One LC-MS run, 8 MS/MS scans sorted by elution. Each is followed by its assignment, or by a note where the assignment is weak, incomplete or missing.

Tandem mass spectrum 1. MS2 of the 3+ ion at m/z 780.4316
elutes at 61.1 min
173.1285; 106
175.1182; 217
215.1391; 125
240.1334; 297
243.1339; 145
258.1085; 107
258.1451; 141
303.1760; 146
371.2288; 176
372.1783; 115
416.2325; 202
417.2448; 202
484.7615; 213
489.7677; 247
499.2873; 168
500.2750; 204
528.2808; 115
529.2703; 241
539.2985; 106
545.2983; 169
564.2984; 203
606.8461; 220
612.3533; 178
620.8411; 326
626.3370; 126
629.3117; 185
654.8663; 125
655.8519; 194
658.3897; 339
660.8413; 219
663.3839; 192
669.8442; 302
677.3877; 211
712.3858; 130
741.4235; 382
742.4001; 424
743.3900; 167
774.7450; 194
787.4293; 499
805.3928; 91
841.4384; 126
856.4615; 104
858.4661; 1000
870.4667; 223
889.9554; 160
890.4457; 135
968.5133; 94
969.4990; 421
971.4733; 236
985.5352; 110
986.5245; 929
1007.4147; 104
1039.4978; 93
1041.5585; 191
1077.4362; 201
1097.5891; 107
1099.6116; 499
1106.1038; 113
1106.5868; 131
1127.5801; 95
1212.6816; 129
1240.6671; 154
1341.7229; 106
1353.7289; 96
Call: KEIEELKQELIQAEIQNGVK
How sure: firm
Identified fragments: internal EI-CO 215.1391 | b(2)-H2O 240.1334 | internal EI 243.1339 | internal QE 258.1085 | b(2) 258.1451 | b(3) 371.2288 | internal EIE 372.1783 | y(4) 417.2448 | y(9)-H2O²⁺ 484.7615 | internal ELKQ 499.2873 | b(4) 500.2750 | y(5)-NH3 528.2808 | y(5) 545.2983 | b(9)²⁺ 564.2984 | y(11)²⁺ 606.8461 | b(10)²⁺ 620.8411 | b(5) 629.3117 | y(6) 658.3897 | b(11)²⁺ 677.3877 | b(12)²⁺ 741.4235 | b(6) 742.4001 | parent-NH3³⁺ 774.7450 | y(7) 787.4293 | b(14)²⁺ 841.4384 | y(8) 858.4661 | y(9)-H2O 968.5133 | y(9)-NH3 969.4990 | y(9) 986.5245 | y(18)²⁺ 1041.5585 | y(19)-NH3²⁺ 1097.5891 | y(10) 1099.6116 | y(19)²⁺ 1106.1038 | b(9) 1127.5801 | y(11) 1212.6816 | b(10) 1240.6671 | y(12) 1341.7229

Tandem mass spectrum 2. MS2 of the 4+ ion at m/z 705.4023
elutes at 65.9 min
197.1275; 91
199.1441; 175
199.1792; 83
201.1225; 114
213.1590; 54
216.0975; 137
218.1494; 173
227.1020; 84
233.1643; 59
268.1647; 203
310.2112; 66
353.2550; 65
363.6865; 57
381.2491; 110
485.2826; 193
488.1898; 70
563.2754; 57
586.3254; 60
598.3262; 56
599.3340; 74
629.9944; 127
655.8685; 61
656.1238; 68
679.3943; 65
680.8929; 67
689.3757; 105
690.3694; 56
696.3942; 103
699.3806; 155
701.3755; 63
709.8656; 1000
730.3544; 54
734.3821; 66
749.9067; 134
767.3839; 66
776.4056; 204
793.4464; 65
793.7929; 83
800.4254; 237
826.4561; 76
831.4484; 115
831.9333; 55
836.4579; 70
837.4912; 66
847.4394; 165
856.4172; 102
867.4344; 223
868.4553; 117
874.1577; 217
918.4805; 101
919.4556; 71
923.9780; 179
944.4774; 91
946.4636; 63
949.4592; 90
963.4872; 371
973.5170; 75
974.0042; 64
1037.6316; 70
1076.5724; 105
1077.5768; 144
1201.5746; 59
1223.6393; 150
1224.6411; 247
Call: VVLEKEVHDQLLQLHSIQLQLHAK
How sure: tentative
Identified fragments: b(2) 199.1441 | y(2)-NH3 201.1225 | y(2) 218.1494 | y(22)⁴⁺ 655.8685 | y(22)⁴⁺+i 656.1238 | y(20)³⁺ 793.4464 | y(21)³⁺ 836.4579 | y(7) 837.4912 | y(22)³⁺ 874.1577
Likely also present: SGAWDESGVFIYTTSNHIK (3+, m/z 704.67): b(3) 216.0975 | y(5) 598.3262 | y(6) 699.3806 | y(7) 800.4254 | y(8) 963.4872 | y(9) 1076.5724 | y(10) 1223.6393

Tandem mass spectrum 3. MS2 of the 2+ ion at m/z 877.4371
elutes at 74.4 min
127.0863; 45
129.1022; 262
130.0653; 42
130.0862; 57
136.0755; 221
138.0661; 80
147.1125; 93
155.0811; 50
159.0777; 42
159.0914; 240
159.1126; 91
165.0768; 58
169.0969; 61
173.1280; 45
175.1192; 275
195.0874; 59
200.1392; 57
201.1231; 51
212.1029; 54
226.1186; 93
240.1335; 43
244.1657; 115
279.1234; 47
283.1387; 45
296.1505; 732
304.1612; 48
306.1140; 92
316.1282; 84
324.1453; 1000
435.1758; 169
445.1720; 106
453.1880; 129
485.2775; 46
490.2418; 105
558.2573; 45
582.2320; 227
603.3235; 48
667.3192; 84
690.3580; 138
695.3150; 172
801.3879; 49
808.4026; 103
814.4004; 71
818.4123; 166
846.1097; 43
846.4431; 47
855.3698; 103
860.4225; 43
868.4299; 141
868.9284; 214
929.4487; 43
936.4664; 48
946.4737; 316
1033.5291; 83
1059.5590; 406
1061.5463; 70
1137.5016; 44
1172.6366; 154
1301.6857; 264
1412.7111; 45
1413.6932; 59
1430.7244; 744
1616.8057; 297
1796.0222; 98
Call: HWEEILQQSLWER
How sure: firm
Identified fragments: imm W 159.0914 | internal SL-CO 173.1280 | y(1) 175.1192 | internal SL 201.1231 | a(2) 296.1505 | y(2) 304.1612 | internal WE 316.1282 | b(2) 324.1453 | b(3)-H2O 435.1758 | internal WEE 445.1720 | b(3) 453.1880 | y(3) 490.2418 | internal WEEI 558.2573 | b(4) 582.2320 | y(4) 603.3235 | a(5) 667.3192 | y(5) 690.3580 | b(5) 695.3150 | y(6)-NH3 801.3879 | b(6) 808.4026 | y(6) 818.4123 | parent-H2O²⁺ 868.4299 | parent-NH3²⁺ 868.9284 | y(7)-NH3 929.4487 | b(7) 936.4664 | y(7) 946.4737 | y(8) 1059.5590 | y(9) 1172.6366 | y(10) 1301.6857 | y(11)-H2O 1412.7111 | y(11)-NH3 1413.6932 | y(11) 1430.7244 | y(12) 1616.8057

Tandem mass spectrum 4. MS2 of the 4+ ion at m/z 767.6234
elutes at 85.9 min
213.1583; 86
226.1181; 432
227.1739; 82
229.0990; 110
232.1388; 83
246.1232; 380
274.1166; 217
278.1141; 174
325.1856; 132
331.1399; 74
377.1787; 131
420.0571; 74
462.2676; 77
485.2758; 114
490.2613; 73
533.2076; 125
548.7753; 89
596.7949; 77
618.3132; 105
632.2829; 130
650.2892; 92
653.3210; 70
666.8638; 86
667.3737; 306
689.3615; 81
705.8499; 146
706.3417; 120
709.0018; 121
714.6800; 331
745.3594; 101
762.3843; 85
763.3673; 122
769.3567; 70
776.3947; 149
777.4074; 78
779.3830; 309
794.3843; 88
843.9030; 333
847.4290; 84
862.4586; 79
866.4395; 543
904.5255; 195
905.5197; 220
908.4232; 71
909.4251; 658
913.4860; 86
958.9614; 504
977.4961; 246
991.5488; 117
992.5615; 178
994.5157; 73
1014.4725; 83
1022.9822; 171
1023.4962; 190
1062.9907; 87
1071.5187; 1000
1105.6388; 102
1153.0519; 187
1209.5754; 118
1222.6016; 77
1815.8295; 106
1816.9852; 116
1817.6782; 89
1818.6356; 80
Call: SWGGYVLYPQVMEFWQGQTNRLHDR
How sure: firm
Identified fragments: internal VL 213.1583 | internal PQ 226.1181 | a(2) 246.1232 | b(2) 274.1166 | internal GGY 278.1141 | internal PQV 325.1856 | b(3) 331.1399 | internal GGYV 377.1787 | b(5)-H2O 533.2076 | y(9)²⁺ 548.7753 | b(6)-H2O 632.2829 | b(6) 650.2892 | y(11)²⁺ 705.8499 | y(17)³⁺ 714.6800 | b(7)-H2O 745.3594 | b(7) 763.3673 | y(12)²⁺ 779.3830 | y(13)²⁺ 843.9030 | b(8)-H2O 908.4232 | y(14)²⁺ 909.4251 | y(15)²⁺ 958.9614 | y(16)-NH3²⁺ 1014.4725 | y(16)²⁺ 1022.9822 | b(9) 1023.4962 | y(17)-NH3²⁺ 1062.9907 | y(17)²⁺ 1071.5187 | y(18)²⁺ 1153.0519 | y(19)²⁺ 1209.5754

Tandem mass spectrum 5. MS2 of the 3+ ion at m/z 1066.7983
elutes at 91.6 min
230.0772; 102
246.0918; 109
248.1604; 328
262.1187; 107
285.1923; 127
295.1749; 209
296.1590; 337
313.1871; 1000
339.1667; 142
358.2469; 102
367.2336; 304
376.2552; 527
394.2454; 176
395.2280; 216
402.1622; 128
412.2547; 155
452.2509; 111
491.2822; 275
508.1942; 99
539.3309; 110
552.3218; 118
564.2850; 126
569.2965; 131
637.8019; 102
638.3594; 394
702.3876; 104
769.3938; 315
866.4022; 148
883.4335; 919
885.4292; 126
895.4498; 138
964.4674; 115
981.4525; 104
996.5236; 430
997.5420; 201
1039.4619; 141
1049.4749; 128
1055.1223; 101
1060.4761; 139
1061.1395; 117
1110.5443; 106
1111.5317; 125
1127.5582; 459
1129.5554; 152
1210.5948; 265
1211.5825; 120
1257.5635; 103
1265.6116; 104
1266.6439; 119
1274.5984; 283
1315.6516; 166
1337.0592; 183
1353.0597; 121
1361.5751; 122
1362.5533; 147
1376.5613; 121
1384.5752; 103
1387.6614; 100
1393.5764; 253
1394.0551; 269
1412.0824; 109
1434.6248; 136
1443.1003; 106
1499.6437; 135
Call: (pyro)-QALVNCNW(ox)SSFNDETCLM(ox)MINMFDKTK
How sure: good
Identified fragments: internal ND 230.0772 | internal NM 246.0918 | y(2) 248.1604 | internal FN 262.1187 | b(3) 296.1590 | y(3)-H2O 358.2469 | a(4) 367.2336 | y(3) 376.2552 | b(4) 395.2280 | y(4) 491.2822 | y(9)²⁺ 564.2850 | y(10)²⁺ 637.8019 | y(5) 638.3594 | y(6) 769.3938 | y(7)-NH3 866.4022 | y(7) 883.4335 | y(8) 996.5236 | y(9)-NH3 1110.5443 | y(9) 1127.5582 | y(10)-CH4SO 1210.5948 | y(10)-NH3 1257.5635 | y(10) 1274.5984 | y(22)-NH3²⁺ 1337.0592 | y(11) 1387.6614 | y(23)-H2O²⁺ 1393.5764 | y(23)-NH3²⁺ 1394.0551 | y(24)-H2O²⁺ 1443.1003 | y(25)-H2O²⁺ 1499.6437

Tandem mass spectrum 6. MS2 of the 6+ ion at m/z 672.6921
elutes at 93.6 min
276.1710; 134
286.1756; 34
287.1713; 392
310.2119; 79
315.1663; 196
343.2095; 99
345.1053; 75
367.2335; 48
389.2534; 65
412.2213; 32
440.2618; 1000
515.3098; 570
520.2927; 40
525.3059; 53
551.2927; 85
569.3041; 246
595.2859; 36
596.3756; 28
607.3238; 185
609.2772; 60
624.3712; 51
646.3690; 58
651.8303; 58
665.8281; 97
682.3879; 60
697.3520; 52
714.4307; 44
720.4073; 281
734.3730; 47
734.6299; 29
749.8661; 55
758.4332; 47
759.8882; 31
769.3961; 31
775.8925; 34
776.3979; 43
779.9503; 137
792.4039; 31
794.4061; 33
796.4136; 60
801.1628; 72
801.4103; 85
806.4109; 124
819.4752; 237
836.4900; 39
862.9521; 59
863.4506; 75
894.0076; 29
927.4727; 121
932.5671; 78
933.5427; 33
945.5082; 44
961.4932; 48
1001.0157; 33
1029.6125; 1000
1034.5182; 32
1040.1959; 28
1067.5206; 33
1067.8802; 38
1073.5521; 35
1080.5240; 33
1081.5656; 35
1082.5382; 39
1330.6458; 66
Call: FKIGDQEFDHLPALLEFYKIHYLDTTTLIEPAPR
How sure: good
Identified fragments: b(2) 276.1710 | y(3) 343.2095 | b(3) 389.2534 | y(4) 440.2618 | y(5)-H2O 551.2927 | y(5) 569.3041 | y(11)²⁺ 607.3238 | b(10)²⁺ 609.2772 | b(11)²⁺ 665.8281 | y(6) 682.3879 | b(13)²⁺ 749.8661 | b(14)²⁺ 806.4109 | b(15)²⁺ 862.9521 | b(15)²⁺+i 863.4506 | b(16)²⁺ 927.4727 | b(17)²⁺ 1001.0157 | b(18)²⁺ 1082.5382 | b(11) 1330.6458
Likely also present: SGGLPLVLSMLTR (2+, m/z 672.39): b(4) 315.1663 | b(5) 412.2213 | y(4) 520.2927 | b(6) 525.3059 | b(7) 624.3712 | y(6) 720.4073 | y(7) 819.4752 | y(9) 1029.6125

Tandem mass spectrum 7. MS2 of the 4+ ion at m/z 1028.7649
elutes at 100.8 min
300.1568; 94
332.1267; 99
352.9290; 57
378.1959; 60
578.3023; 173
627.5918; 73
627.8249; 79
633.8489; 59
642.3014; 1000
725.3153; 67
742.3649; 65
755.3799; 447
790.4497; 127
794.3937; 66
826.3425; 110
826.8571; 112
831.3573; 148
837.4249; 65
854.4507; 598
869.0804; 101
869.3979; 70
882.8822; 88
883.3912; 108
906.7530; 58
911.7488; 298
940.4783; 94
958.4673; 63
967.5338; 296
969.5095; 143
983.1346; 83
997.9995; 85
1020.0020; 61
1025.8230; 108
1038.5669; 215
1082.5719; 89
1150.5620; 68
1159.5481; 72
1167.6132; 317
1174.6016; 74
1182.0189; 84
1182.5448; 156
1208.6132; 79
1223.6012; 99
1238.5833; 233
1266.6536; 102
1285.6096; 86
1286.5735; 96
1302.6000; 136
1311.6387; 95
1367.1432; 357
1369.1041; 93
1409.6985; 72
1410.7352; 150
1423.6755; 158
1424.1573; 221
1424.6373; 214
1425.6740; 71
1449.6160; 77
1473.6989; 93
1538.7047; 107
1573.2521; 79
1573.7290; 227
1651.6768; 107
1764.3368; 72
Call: AMEVDERPTEQYSDIGGLDKQIQELVEAIVLPM(ox)NHK
How sure: good
Identified fragments: b(3) 332.1267 | y(6)²⁺ 378.1959 | y(5)-CH4SO 578.3023 | y(11)²⁺ 633.8489 | y(5) 642.3014 | b(12)²⁺ 725.3153 | y(6) 755.3799 | y(7)-CH4SO 790.4497 | b(14)²⁺ 826.3425 | b(7) 831.3573 | y(7)-NH3 837.4249 | y(7) 854.4507 | b(15)²⁺ 882.8822 | b(15)²⁺+i 883.3912 | b(24)³⁺ 911.7488 | y(8) 967.5338 | y(9) 1038.5669 | y(10) 1167.6132 | b(21)²⁺ 1182.0189 | b(22)²⁺ 1238.5833 | b(11) 1286.5735 | b(23)²⁺ 1302.6000 | b(24)²⁺ 1367.1432 | b(25)²⁺ 1423.6755 | b(12) 1449.6160 | b(28)²⁺ 1573.2521 | b(14) 1651.6768

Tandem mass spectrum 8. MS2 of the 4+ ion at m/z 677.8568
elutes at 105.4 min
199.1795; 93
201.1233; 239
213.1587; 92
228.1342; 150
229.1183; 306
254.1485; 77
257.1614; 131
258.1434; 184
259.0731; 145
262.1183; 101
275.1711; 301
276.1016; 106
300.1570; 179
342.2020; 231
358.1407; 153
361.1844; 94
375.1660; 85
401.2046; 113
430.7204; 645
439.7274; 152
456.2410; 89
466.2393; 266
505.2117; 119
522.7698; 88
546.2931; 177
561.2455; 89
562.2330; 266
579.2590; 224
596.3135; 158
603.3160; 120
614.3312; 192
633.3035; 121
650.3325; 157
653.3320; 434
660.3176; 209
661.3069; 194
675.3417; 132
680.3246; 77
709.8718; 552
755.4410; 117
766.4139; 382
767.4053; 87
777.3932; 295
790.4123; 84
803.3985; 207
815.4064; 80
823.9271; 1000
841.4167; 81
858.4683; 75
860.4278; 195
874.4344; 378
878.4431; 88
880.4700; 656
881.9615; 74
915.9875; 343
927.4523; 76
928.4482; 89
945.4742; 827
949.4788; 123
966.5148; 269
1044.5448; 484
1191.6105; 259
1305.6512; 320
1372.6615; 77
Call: QM(ox)VFGVVTAIDLLNFVAAQERDQK
How sure: firm
Identified fragments: internal VT 201.1233 | internal LN 228.1342 | internal ID 229.1183 | y(2)-H2O 257.1614 | y(2)-NH3 258.1434 | b(2)-NH3 259.0731 | internal NF 262.1183 | y(2) 275.1711 | b(2) 276.1016 | internal AID 300.1570 | internal IDL 342.2020 | b(3)-NH3 358.1407 | internal NFV 361.1844 | b(3) 375.1660 | internal TAID 401.2046 | internal DLLN 456.2410 | b(4)-NH3 505.2117 | y(9)²⁺ 522.7698 | y(4) 546.2931 | b(5)-H2O 561.2455 | b(5)-NH3 562.2330 | b(5) 579.2590 | y(10)²⁺ 596.3135 | b(6)-CH4SO 614.3312 | y(11)²⁺ 653.3320 | b(6)-H2O 660.3176 | b(6)-NH3 661.3069 | y(5) 675.3417 | y(12)²⁺ 709.8718 | y(13)²⁺ 766.4139 | b(7) 777.3932 | y(6) 803.3985 | y(14)-NH3²⁺ 815.4064 | y(14)²⁺ 823.9271 | b(8)-H2O 860.4278 | y(7) 874.4344 | b(8) 878.4431 | y(15)²⁺ 880.4700 | y(16)²⁺ 915.9875 | y(8)-NH3 928.4482 | y(8) 945.4742 | b(9) 949.4788 | y(17)²⁺ 966.5148 | y(9) 1044.5448 | y(10) 1191.6105 | y(11) 1305.6512

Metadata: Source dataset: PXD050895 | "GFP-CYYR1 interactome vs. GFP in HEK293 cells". Organism: Homo sapiens. Recorded for this sample: strain: HEK293; material: cell lysate; extract: GFP-Trap affinity pull-down. The enzyme used for digestion was trypsin. Instrument = Q Exactive HF-X; fragmentation = HCD.